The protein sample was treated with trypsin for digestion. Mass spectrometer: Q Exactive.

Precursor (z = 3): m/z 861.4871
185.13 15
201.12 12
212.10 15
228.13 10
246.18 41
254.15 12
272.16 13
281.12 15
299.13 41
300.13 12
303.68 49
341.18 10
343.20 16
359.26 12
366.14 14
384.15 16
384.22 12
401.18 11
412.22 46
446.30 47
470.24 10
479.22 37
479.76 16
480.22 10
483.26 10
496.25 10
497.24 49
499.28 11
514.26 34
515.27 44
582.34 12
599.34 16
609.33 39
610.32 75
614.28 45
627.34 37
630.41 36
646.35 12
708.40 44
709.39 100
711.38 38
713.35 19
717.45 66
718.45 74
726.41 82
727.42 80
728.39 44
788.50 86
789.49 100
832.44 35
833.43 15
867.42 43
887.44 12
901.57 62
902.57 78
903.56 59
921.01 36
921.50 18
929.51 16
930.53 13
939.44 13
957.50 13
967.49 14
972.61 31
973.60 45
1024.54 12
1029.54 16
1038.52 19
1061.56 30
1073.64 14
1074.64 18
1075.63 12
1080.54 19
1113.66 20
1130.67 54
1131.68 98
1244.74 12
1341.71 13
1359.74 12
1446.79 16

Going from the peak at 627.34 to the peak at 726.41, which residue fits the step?
Here the gap is 99.07, a match for valine (V) with its residue mass of 99.07.

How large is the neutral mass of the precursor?
2581.439 Da, found by subtracting 1.00728 from the m/z and multiplying the difference by 3.

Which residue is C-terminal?
Residue: lysine (K).

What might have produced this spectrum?
1. QGNTLIVPSNLSDLGTAIASALSIVK (99%)

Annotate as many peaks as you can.
y2 246.18, internal LGT-H2O 254.15, internal LGT 272.16, internal PSN-H2O 281.12, internal PSN 299.13, b3 300.13, internal LGTA 343.20, y3 359.26, b4-NH3 384.15, b4 401.18, internal PSNL 412.22, y4 446.30, b5-H2O 496.25, b5-NH3 497.24, b5 514.26, b6-H2O 609.33, b6-NH3 610.32, internal PSNLSD 614.28, b6 627.34, y6 630.41, b7-H2O 708.40, b7-NH3 709.39, y7 717.45, b7 726.41, y8 788.50, y9 901.57, y10 972.61, b10 1024.54, y11 1073.64, y11 iso1 1074.64, y12-NH3 1113.66, y12 1130.67

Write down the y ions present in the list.
y2, y3, y4, y6, y7, y8, y9, y10, y11 and y12.